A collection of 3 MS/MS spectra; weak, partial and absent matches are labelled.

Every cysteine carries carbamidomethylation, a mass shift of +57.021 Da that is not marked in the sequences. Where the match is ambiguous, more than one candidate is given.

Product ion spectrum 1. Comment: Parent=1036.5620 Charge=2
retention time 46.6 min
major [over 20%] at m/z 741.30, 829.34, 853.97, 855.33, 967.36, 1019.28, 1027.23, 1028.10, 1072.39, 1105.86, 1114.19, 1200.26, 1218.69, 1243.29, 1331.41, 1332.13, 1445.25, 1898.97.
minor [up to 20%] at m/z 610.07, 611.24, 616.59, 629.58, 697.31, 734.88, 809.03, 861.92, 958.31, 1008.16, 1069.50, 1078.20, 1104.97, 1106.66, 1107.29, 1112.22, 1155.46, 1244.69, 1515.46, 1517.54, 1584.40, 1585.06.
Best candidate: FGNTHALLLFENVQDVVR
Assignment confidence: 99%
Assignments:
829.34 y7
958.31 y8 +E
1218.69 y10 +LF
1331.41 y11 +L
741.30 b7
967.36 b9 +LL
1243.29 b11 +FE
697.31 y6-H2O
610.07 b6-H2O
611.24 b6-NH3
1027.23 prec-H2O^2

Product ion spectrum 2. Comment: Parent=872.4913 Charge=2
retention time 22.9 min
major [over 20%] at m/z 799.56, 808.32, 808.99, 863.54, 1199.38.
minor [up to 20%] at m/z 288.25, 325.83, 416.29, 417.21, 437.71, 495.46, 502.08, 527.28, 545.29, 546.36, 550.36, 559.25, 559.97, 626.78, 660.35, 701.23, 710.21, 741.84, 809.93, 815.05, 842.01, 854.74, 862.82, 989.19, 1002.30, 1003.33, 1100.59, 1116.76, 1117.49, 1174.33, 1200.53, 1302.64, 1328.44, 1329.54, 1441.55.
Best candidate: IIVVSDDVSRDELRK
Assignment confidence: 99%
Assignments:
416.29 y3 +LRK
545.29 y4 +E
660.35 y5 +D
1002.30 y8 +VSR
502.08 y8^2
1117.49 y9 +D
559.25 y9^2
1199.38 b11
1328.44 b12 +E
799.56 b14^2 +LR
550.36 y9-H2O^2
863.54 prec-H2O^2
546.36 y4+i
1003.33 y8+i
1200.53 b11+i
1329.54 b12+i

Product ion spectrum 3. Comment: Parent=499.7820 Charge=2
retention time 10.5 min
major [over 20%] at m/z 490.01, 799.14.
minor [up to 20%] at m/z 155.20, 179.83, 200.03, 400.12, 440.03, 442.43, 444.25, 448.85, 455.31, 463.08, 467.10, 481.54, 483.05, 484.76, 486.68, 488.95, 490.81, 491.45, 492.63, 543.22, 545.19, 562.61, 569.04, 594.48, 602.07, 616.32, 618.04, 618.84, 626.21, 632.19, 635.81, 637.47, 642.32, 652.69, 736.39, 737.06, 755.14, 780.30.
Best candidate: AKPESLEPK
Assignment confidence: 80%
Assignments:
799.14 y7
400.12 y7^2
200.03 b2 +AK
626.21 b6
755.14 b7 +E

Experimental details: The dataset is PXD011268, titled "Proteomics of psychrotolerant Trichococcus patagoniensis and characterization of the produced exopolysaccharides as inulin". The sample derives from Trichococcus patagoniensis. Proteins were proteolysed with trypsin. Spectra were acquired by CID fragmentation; the instrument was LTQ Orbitrap. Fragment tolerance: 0.5 m/z.